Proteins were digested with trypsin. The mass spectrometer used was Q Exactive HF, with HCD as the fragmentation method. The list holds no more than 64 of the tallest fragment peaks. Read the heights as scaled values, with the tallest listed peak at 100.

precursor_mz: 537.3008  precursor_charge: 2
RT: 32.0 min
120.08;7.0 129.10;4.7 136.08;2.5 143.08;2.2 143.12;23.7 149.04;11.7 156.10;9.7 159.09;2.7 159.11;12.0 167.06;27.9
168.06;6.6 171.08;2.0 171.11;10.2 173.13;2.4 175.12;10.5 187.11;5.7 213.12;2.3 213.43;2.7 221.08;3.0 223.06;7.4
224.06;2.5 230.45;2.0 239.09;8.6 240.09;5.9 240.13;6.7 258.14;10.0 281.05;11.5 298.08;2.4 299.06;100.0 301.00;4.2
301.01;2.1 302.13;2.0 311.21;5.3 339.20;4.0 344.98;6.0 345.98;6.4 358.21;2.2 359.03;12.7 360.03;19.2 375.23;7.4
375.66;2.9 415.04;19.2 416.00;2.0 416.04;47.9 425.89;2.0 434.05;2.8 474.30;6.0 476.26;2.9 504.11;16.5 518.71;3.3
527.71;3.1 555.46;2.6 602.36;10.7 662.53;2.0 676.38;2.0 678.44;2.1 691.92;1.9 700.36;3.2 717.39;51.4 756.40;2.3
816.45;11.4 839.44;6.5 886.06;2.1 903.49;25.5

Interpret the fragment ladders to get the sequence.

Precursor record: m/z 537.3008 | charge 2+ | neutral mass 1072.587 Da.

The y series is read from the C-terminus and starts from water plus a proton (19.018):
y1 175.12: +156.10 = R
y? 375.23: +200.11 = a gap that could be L/I + S, or T + V
y? 474.30: +99.07 = V
y? 602.36: +128.06 = Q
y? 717.39: +115.03 = D
y? 816.45: +99.06 = V
y? 903.49: +87.04 = S
Remainder from the last y ion to MH+: 170.10 = a gap that could be A + V, or G + L/I

Starting from a proton (1.007), the b series reads from the N-terminus:
b2 171.11: +170.10 = a gap that could be A + V, or G + L/I
b3 258.14: +87.03 = S

These steps get as far as {170.10}SVDQV{200.11}R, leaving the gaps open.

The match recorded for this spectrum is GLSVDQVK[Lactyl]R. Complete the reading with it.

170.10: GL, 170.106 by calculation
200.11: K[Lactyl], 200.116 by calculation
Whole peptide: calculated 1072.588 Da, measured 1072.587.

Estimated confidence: 0.90
Assignments:
717.39 y5
903.49 y7
143.12 a2
816.45 y6
602.36 y4
175.12 y1
171.11 b2
258.14 b3
375.23 y2
240.13 b3-H2O
474.30 y3
339.20 b4-H2O
700.36 y5-NH3
358.21 y2-NH3
302.13 int. SVD